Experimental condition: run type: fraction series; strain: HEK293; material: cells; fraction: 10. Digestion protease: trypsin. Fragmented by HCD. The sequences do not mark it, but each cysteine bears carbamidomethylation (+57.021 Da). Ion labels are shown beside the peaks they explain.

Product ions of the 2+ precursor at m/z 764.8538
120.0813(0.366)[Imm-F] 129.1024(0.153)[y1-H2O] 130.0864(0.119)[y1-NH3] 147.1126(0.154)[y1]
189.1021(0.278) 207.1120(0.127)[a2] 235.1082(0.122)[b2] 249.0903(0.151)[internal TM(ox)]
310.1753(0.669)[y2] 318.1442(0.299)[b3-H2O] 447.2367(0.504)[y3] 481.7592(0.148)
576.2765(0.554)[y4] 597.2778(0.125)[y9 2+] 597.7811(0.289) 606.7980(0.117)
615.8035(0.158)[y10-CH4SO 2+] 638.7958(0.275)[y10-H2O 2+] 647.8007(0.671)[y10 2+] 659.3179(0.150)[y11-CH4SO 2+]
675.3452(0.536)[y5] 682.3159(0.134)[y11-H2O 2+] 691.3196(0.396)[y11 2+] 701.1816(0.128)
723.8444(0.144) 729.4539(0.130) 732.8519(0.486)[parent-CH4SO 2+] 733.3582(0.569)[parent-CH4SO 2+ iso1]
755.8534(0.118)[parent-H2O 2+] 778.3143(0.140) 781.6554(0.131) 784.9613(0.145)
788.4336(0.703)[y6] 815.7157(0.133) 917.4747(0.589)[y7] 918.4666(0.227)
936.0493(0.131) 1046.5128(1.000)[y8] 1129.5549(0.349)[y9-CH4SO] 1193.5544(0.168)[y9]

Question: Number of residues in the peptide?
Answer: 12 residues.

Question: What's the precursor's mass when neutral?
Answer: Result 1527.693 Da; calc: (m/z − 1.00728) × 2.

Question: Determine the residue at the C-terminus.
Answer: K (lysine).

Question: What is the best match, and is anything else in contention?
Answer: FSTM(ox)EELVEHYK (confidence 99%)

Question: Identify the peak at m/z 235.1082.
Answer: For m/z 235.1082, the assignment is b2: the first 2 residues (FS), charge 1+.

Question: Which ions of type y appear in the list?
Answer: y1, y2, y3, y4, y5, y6, y7, y8, y9, y10 and y11.

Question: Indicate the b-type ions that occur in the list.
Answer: b2.

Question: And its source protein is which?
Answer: SH2/SH3 adapter protein NCK1 (NCK1, P16333), residues 346 to 357.